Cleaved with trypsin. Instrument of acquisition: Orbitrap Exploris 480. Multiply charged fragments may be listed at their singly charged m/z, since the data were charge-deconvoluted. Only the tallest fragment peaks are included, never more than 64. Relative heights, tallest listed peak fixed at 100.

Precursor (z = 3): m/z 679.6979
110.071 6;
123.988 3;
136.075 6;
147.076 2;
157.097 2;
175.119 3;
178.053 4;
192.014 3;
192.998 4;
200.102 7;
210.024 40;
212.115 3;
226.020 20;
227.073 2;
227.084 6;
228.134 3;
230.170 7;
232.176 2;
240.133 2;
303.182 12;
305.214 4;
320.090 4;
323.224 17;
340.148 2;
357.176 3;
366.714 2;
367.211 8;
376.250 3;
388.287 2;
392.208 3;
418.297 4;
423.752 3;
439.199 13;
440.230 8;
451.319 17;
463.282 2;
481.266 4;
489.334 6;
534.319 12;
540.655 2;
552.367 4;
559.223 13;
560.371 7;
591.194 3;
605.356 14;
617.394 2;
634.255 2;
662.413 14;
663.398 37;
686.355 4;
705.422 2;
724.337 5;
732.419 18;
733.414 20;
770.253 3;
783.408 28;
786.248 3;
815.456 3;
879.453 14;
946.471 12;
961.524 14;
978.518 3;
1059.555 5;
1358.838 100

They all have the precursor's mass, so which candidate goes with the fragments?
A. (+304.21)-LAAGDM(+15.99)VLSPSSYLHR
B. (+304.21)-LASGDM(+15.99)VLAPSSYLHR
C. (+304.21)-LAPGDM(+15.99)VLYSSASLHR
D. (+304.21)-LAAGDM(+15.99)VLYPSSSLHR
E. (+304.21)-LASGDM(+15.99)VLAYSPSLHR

Pick D, (+304.21)-LAAGDM(+15.99)VLYPSSSLHR. The matched b and y ions number 10 for A, 3 for B, 3 for C, 13 for D and 3 for E.

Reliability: 99%
Identified fragments: 175.119 -> y1; 686.355 -> y6; 783.408 -> y7; 392.208 -> y7^2; 946.471 -> y8; 1059.555 -> y9; 418.297 -> b1; 489.334 -> b2; 560.371 -> b3; 617.394 -> b4; 732.419 -> b5; 879.453 -> b6; 978.518 -> b7; 815.456 -> b6-CH4SO; 200.102 -> internal AAG; 320.090 -> internal GDM(+15.99); 110.071 -> H immonium; 136.075 -> Y immonium; 305.214 -> cleaved tag